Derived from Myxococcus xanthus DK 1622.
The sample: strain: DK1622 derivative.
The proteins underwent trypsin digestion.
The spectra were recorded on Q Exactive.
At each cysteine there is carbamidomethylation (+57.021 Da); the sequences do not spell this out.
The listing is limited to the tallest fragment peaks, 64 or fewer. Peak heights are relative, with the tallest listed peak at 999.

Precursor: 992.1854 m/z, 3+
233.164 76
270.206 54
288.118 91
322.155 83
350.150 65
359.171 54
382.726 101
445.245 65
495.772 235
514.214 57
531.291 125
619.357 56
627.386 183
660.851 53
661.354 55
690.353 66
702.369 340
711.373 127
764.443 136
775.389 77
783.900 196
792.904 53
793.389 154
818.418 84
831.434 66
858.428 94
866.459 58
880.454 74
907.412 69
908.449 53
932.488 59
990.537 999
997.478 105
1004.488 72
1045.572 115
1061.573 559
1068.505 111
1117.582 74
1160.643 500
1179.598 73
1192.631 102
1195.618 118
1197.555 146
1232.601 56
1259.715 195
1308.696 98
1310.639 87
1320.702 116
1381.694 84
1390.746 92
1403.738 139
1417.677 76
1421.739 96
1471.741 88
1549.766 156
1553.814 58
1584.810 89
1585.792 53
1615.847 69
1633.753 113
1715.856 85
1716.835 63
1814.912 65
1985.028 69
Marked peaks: 627.386 = y5, 764.443 = y6, 382.726 = y6^2+, 990.537 = y8, 495.772 = y8^2+, 1061.573 = y9, 531.291 = y9^2+, 1160.643 = y10, 1259.715 = y11, 1390.746 = y12, 1553.814 = y13, 619.357 = b5, 831.434 = b7, 932.488 = b8, 1045.572 = b9, 1192.631 = b10, 1320.702 = b12, 660.851 = b12^2+, 1421.739 = b13, 711.373 = b13^2+, 1584.810 = b14, 792.904 = b14^2+, 1715.856 = b15, 858.428 = b15^2+, 1814.912 = b16, 1985.028 = b18, 445.245 = b4-18, 1403.738 = b13-18, 702.369 = b13-18^2+, 783.900 = b14-18^2+, 233.164 = a2, 661.354 = b12^2+ M+1
Best match: IFTTRPDTLFGATYMVVAPEHPLLER
How sure: 0.99
Elemental formula: C137H212N34O38S; Share of listed intensity explained: 66%; Backbone bonds with an ion: 14 of 25; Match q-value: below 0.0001; Source protein: Leucine--tRNA ligase (leuS, Q1D544); Residues: 247-272; Protein's organism: Myxococcus xanthus; Observed mass: 2973.534 Da; Order not shown by the fragments: I1-R5, P6-D7, G11-A12, P19-E20, P22-R26
Another precursor seems to contribute: TGEFPAALEAGFPFSSEAR (2+, m/z 992.47): 288.118 = b3, 793.389 = y7, 997.478 = y9, 1068.505 = y10, 1197.555 = y11, 1310.639 = y12, 1549.766 = y15